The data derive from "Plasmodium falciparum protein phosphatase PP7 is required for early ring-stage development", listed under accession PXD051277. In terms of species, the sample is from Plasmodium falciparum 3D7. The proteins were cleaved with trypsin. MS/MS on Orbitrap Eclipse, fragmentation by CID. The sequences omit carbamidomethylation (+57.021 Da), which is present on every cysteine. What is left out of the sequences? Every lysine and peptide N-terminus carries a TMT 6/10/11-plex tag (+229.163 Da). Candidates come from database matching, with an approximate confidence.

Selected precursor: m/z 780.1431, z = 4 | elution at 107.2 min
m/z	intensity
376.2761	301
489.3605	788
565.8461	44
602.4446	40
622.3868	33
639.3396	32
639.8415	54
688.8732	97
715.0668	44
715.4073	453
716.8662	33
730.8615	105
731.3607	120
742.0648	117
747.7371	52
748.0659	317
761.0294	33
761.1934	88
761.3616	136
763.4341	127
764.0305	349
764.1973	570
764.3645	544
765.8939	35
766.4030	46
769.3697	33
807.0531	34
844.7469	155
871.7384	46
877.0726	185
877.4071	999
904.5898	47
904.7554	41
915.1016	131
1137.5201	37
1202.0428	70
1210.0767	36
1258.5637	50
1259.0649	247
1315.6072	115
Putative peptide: RSYALVDNEVGNSNIS[Phospho]DEENIIK
How sure: toss-up, 40%
Other contenders: RSYALVDNEVGNS[Phospho]NISDEENIIK (long shot, 20%); something unlisted (toss-up, 40%)
Same sequence; the site is what is uncertain.
Neutral mass: 3116.543 Da
Interpreted peaks (first sequence):
376.2761: y1
489.3605: y2
602.4446: y3
639.3396: b9^2
688.8732: b10^2
1258.5637: b20^2
765.8939: b12-NH3^2